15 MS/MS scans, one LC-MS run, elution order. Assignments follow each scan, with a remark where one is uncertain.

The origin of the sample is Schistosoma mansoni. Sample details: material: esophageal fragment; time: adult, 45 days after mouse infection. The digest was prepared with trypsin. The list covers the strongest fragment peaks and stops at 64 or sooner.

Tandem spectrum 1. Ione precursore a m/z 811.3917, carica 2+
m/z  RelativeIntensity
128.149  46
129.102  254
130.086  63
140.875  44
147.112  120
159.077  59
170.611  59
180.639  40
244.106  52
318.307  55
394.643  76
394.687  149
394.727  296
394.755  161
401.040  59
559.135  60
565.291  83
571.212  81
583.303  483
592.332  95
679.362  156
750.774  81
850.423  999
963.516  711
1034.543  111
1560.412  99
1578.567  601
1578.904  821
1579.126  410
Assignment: ASSNNNALGNSSGSTLK (90%)
Mods: none
Protein: Putative cc2d1b protein (G4VPR4)
Residues: 208-224
Peak assignments:
y1 147.112
y6 592.332
y7 679.362
y9 850.423
y10 963.516
y11 1034.543
b2 159.077
y1-H2O 129.102
y1-NH3 130.086
b6-NH3 571.212

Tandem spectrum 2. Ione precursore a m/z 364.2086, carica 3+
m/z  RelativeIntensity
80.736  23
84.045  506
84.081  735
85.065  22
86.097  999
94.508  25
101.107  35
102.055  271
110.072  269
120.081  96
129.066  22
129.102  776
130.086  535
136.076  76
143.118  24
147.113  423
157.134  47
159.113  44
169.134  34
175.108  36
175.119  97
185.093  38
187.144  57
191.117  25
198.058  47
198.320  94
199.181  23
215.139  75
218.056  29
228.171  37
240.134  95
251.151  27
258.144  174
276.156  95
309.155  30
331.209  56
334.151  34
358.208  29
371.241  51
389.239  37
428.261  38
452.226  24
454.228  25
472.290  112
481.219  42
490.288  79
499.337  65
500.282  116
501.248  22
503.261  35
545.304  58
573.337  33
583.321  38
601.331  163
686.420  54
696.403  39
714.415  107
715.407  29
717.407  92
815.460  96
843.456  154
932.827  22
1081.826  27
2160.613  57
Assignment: TTRLETLEK (99%)
Mods: none
Protein: Kinesin heavy chain (A0A3Q0KBF8)
Residues: 791-799
Peak assignments:
y1 147.113
y2 276.156
y3 389.239
y4 490.288
b4 472.290
b5 601.331
b7 815.460
y1-H2O 129.102
y1-NH3 130.086
y2-H2O 258.144
b2-H2O 185.093
b5-H2O 583.321
a2 175.108
a3 331.209
a5 573.337
prec-H2O+++ 358.208
TRL internal 371.241
TRLE internal 500.282
imm(E-H2O) 84.045
imm(K-NH3) 84.081
imm(L/I) 86.097
imm(K) 101.107
imm(E) 102.055

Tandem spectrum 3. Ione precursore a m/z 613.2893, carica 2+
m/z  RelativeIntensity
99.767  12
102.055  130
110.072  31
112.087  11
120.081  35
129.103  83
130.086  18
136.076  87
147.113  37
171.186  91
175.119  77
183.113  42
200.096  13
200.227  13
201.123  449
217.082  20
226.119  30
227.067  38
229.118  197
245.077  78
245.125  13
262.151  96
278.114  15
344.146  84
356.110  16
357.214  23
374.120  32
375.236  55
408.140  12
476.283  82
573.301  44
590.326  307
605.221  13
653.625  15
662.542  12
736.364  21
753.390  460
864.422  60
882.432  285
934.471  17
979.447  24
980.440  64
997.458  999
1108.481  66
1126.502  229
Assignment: VEDEYNTLSR (99%)
Mods: none
Peak assignments:
y1 175.119
y2 262.151
y3 375.236
y4 476.283
y5 590.326
y6 753.390
y7 882.432
y8 997.458
y9 1126.502
b2 229.118
b3 344.146
y2-NH3 245.125
y5-NH3 573.301
y6-NH3 736.364
y7-H2O 864.422
y8-H2O 979.447
y8-NH3 980.440
y9-H2O 1108.481
a2 201.123
ED-CO internal 217.082
ED-H2O internal 227.067
ED internal 245.077
YN internal 278.114
EDE-H2O internal 356.110
EDE internal 374.120
DEY internal 408.140
imm(E) 102.055
imm(R-NH3) 112.087
imm(Y) 136.076

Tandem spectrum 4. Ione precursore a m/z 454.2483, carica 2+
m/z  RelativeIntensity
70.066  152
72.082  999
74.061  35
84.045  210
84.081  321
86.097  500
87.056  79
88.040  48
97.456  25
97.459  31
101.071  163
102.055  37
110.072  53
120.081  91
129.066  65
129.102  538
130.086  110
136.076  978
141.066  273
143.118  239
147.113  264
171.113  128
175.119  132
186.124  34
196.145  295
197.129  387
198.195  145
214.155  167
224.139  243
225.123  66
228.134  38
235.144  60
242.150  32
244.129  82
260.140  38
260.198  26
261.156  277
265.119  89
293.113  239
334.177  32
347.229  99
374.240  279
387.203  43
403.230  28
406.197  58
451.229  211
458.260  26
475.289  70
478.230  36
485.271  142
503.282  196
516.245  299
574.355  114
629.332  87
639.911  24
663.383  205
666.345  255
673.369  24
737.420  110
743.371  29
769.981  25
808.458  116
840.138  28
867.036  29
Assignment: QLYELNK (99%)
Mods: none
Protein: E2 ubiquitin-conjugating enzyme (G4V624)
Residues: 13-19
Peak assignments:
y1 147.113
y2 261.156
y3 374.240
y4 503.282
y5 666.345
b2 242.150
y1-H2O 129.102
y1-NH3 130.086
y2-NH3 244.129
y4-H2O 485.271
b2-H2O 224.139
b2-NH3 225.123
b3-H2O 387.203
b4-H2O 516.245
b5-H2O 629.332
b6-H2O 743.371
a1 101.071
a2 214.155
LN internal 228.134
YE-CO internal 265.119
YE internal 293.113
LYE internal 406.197
imm(E-H2O) 84.045
imm(K-NH3) 84.081
imm(L/I) 86.097
imm(N) 87.056
imm(E) 102.055
imm(Y) 136.076

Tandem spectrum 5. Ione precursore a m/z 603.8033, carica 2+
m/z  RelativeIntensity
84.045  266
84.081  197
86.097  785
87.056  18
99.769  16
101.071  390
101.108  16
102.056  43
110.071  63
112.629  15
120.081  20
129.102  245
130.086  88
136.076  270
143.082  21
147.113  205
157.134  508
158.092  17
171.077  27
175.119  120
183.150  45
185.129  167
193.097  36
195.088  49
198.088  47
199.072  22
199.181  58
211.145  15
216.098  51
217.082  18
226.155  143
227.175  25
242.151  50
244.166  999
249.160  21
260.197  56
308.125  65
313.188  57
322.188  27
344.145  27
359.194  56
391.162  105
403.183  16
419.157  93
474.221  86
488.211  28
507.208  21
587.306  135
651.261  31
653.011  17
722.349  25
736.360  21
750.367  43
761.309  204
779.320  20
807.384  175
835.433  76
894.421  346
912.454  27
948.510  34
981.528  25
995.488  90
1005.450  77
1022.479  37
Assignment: ALQSGYIDDPK (99%)
Mods: none
Peak assignments:
y1 147.113
y2 244.166
y3 359.194
y4 474.221
y5 587.306
y6 750.367
y7 807.384
y8 894.421
y9 1022.479
b2 185.129
b3 313.188
y1-H2O 129.102
y1-NH3 130.086
y2-H2O 226.155
y9-NH3 1005.450
a2 157.134
QS-H2O internal 198.088
QS internal 216.098
LQ internal 242.151
SGY internal 308.125
IDD internal 344.145
YIDD internal 507.208
imm(Q-NH3) 84.045
imm(K-NH3) 84.081
imm(L/I) 86.097
imm(Q) 101.071
imm(K) 101.108
imm(Y) 136.076

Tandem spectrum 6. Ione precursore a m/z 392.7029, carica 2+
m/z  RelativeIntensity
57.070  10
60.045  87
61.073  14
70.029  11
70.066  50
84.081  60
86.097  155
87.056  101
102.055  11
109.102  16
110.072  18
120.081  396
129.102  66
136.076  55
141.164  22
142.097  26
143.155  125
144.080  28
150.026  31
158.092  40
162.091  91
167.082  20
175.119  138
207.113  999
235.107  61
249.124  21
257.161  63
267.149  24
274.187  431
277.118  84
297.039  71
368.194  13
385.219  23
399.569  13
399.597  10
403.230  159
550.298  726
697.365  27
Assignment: SFAFQGK (55%); SFFAQGK (15%)
Peak assignments, assuming the first:
y5 550.298
y6 697.365
b2 235.107
y1-H2O 129.102
a1 60.045
a2 207.113
imm(K-NH3) 84.081
imm(F) 120.081

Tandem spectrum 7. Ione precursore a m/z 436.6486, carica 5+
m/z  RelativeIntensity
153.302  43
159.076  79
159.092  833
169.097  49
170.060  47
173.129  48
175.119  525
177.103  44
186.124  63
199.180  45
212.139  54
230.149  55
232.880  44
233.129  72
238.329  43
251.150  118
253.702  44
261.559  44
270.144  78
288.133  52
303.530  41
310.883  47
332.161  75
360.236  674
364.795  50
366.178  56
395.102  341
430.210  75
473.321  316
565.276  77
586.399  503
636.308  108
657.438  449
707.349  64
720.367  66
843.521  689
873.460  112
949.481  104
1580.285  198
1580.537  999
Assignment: GTTKPATWKDLHWALIGKR (90%)
Mods: none
Protein: TGc domain-containing protein (A0A5K4F232)
Residues: 143-161
Peak assignments:
y1 175.119
y3 360.236
y4 473.321
y5 586.399
y6 657.438
y7 843.521
b2 159.076
b6-NH3++ 270.144
PA internal 169.097
GK internal 186.124
TK-H2O internal 212.139
TK internal 230.149
LH internal 251.150
TW internal 288.133
DLH internal 366.178
WKD internal 430.210
imm(W) 159.092

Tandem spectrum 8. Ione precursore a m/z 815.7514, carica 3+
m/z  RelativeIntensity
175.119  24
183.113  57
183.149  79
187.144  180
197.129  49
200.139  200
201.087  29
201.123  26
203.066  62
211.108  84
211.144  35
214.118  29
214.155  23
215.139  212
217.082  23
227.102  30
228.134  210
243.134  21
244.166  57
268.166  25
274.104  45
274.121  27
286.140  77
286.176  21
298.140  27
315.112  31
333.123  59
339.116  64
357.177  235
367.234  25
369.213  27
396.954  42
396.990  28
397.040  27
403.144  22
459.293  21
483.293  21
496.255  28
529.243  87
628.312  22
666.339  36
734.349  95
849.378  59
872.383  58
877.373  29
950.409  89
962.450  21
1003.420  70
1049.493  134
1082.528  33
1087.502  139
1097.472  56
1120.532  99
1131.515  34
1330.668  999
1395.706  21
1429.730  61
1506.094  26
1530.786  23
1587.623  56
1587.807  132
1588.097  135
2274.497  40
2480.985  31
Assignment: NLEIC[Carbamidomethyl]TALTVPIASLDC[Carbamidomethyl]DSKPK (99%)
Mods: carbamidomethylation on C5 and carbamidomethylation on C17
Protein: Homeobox protein six-related (A0A3Q0KVJ6)
Residues: 599-620
Peak assignments:
y2 244.166
y4 459.293
y6 734.349
y7 849.378
y9 1049.493
y10 1120.532
y12 1330.668
y13 1429.730
y14 1530.786
b2 228.134
b3 357.177
b2-NH3 211.108
a2 200.139
TV-H2O internal 183.113
PI-CO internal 183.149
LT-CO internal 187.144
VP internal 197.129
TV internal 201.123
DS internal 203.066
PI internal 211.144
LT internal 215.139
LE internal 243.134
TAL-H2O internal 268.166
IC[Carbamidomethyl] internal 274.121
TAL internal 286.176
C[Carbamidomethyl]TA-H2O internal 315.112
C[Carbamidomethyl]TA internal 333.123
PIAS internal 369.213

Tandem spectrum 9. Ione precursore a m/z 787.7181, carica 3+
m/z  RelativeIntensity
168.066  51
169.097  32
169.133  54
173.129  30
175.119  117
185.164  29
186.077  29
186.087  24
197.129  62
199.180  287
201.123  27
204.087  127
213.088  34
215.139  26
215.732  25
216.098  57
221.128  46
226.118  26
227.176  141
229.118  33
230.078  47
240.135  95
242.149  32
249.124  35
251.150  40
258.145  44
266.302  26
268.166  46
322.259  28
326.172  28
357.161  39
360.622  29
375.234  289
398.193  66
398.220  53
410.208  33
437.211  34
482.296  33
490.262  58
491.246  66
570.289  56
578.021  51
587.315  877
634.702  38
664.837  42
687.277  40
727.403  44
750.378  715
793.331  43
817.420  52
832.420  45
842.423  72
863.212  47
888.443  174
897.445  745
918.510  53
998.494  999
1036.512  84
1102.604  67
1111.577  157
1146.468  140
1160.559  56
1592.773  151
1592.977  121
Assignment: ILADKGEDFTC[Carbamidomethyl]ITFYPDLSR (99%)
Mods: carbamidomethylation on C11
Protein: DNA topoisomerase 2 (A0A3Q0KH18)
Residues: 209-228
Peak assignments:
y1 175.119
y3 375.234
y4 490.262
y5 587.315
y6 750.378
y7 897.445
y8 998.494
y9 1111.577
b2 227.176
b7 727.403
b8 842.423
y5-NH3 570.289
a2 199.180
LS-CO internal 173.129
IT-H2O internal 197.129
LS internal 201.123
PD internal 213.088
IT internal 215.139
FT-CO internal 221.128
DL internal 229.118
FT internal 249.124
PDL internal 326.172

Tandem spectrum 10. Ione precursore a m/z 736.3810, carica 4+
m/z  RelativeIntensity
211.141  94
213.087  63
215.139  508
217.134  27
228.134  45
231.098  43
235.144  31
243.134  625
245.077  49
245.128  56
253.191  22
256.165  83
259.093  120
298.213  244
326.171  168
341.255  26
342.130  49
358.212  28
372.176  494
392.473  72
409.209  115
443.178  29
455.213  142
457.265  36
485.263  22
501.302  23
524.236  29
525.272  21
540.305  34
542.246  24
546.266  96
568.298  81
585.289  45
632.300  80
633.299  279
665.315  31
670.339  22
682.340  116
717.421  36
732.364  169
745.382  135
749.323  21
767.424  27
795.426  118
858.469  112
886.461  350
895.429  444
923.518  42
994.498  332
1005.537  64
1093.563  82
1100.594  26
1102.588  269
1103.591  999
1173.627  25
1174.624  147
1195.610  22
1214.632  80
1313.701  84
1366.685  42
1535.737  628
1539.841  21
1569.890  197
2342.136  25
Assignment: IEEIPLDEINLKPDETVVYVSHFDK (90%)
Mods: none
Protein: Ubiquitin carboxyl-terminal hydrolase 7 (A0A3Q0KIU5)
Residues: 1286-1310
Peak assignments:
y3 409.209
y4 546.266
y5 633.299
y6 732.364
y7 895.429
y8 994.498
y9 1093.563
y13 1535.737
b2 243.134
b3 372.176
b4 485.263
a2 215.139
a4 457.265
PD internal 213.087
IN internal 228.134
ET internal 231.098
DE internal 245.077
EE internal 259.093
PLD internal 326.171
PDE internal 342.130
PDET internal 443.178
PLDE internal 455.213
PDETV internal 542.246
PLDEI internal 568.298
PLDEIN internal 682.340
Apparently also in the isolation window: ALAADLDLLVNTIPNSSPEKK/3 at m/z 737.08, with b3 256.165, y4 501.302, b7 670.339, y8 886.461, y10 1100.594, y11 1214.632, y12 1313.701

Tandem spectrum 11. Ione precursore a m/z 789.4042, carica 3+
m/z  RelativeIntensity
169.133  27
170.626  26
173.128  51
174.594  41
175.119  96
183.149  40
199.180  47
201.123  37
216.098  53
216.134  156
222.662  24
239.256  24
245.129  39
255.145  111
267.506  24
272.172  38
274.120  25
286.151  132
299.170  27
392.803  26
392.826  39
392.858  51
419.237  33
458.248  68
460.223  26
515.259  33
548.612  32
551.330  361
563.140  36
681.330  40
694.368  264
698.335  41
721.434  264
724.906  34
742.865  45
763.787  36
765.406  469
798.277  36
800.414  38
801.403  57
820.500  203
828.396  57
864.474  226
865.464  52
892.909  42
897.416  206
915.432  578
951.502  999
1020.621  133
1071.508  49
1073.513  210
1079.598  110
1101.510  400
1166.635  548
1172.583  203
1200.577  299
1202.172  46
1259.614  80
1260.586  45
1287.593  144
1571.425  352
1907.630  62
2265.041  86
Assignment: [Acetyl]-SRPPSNFSWVSKSVAGFAFPR (99%)
Mods: acetylation on the N-terminus
Peak assignments:
y1 175.119
y2 272.172
y3 419.237
y6 694.368
y7 765.406
y8 864.474
y9 951.502
y10 1079.598
y11 1166.635
b2 286.151
b6 681.330
b7 828.396
b8 915.432
b9 1101.510
b10 1200.577
b14++ 801.403
y2-NH3 255.145
b8-H2O 897.416
b13-H2O++ 742.865
a9 1073.513
a10 1172.583
SK internal 216.134
FP internal 245.129
SW internal 274.120

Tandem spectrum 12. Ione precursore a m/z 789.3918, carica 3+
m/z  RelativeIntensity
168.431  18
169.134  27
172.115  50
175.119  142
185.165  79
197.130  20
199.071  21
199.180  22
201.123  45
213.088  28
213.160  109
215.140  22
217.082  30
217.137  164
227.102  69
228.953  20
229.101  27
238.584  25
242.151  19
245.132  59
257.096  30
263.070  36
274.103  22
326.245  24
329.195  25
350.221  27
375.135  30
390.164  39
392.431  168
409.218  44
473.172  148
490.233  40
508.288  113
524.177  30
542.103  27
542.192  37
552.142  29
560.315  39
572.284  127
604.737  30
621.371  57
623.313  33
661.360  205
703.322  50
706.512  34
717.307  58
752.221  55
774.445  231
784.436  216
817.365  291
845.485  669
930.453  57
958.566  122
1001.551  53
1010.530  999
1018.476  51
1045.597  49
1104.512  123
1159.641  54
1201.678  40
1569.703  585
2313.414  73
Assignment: VC[Carbamidomethyl]DFGISADLENSIALTNIGTR (90%)
Mods: carbamidomethylation on C2
Peak assignments:
y1 175.119
y5 560.315
y6 661.360
y7 774.445
y8 845.485
y9 958.566
y10 1045.597
y11 1159.641
b3 375.135
SAD internal 274.103

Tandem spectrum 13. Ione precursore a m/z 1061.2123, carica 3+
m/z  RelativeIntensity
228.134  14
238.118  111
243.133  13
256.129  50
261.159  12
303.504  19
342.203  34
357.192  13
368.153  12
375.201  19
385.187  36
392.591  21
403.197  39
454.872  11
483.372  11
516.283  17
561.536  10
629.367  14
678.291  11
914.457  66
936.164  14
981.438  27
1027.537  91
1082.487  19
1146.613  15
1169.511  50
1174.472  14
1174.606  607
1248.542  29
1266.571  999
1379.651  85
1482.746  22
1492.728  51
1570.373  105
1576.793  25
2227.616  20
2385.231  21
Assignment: REVTLEADLFPGTFILIPSTYNSNQEAR (90%)
Mods: none
Protein: Calpain catalytic domain-containing protein (A0A5K4F2L7)
Residues: 564-591
Peak assignments:
y3 375.201
y8 981.438
y9 1082.487
y10 1169.511
y11 1266.571
y12 1379.651
y13 1492.728
b8 914.457
b9 1027.537
b10 1174.606
b14 1576.793
y3-H2O 357.192
y11-H2O 1248.542
a10 1146.613
PGT-H2O internal 238.118
LE internal 243.133
PGT internal 256.129
LF internal 261.159
FPGT internal 403.197
PGTFI internal 516.283
PGTFIL internal 629.367

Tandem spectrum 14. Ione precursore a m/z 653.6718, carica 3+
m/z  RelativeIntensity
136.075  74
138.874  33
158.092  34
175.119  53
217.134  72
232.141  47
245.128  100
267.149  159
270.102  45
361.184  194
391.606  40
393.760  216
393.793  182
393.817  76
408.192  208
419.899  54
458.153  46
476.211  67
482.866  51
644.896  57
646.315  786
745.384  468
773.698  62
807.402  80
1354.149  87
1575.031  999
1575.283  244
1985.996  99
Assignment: FFPFYVSNVLVGLDEGR (90%)
Mods: none
Protein: Proteasome subunit beta (G4VAQ6)
Residues: 102-118
Peak assignments:
y1 175.119
y2 232.141
y3 361.184
y4 476.211
y6 646.315
y7 745.384
y1-NH3 158.092
a2 267.149
FP-CO internal 217.134
FP internal 245.128
PFY internal 408.192
imm(Y) 136.075

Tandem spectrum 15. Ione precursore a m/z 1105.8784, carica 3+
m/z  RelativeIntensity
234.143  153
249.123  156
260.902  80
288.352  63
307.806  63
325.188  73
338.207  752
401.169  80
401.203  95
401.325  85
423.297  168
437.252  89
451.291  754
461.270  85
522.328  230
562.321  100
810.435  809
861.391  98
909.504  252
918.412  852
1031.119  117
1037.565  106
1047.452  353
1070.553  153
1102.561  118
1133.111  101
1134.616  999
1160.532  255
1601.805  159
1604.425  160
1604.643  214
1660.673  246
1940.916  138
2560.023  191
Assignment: [Gln->pyro-Glu]-QILLASFDQAIHTTNWEDDPQVTFTNLSK (90%)
Mods: cyclisation to pyroglutamate on the N-terminus
Protein: Thimet oligopeptidase (M03 family) (G4LW91)
Residues: 552-580
Peak assignments:
y2 234.143
y4 461.270
y5 562.321
y7 810.435
y8 909.504
y9 1037.565
y10 1134.616
b3 338.207
b4 451.291
b5 522.328
b10 1070.553
a4 423.297
TF internal 249.123
PQV internal 325.188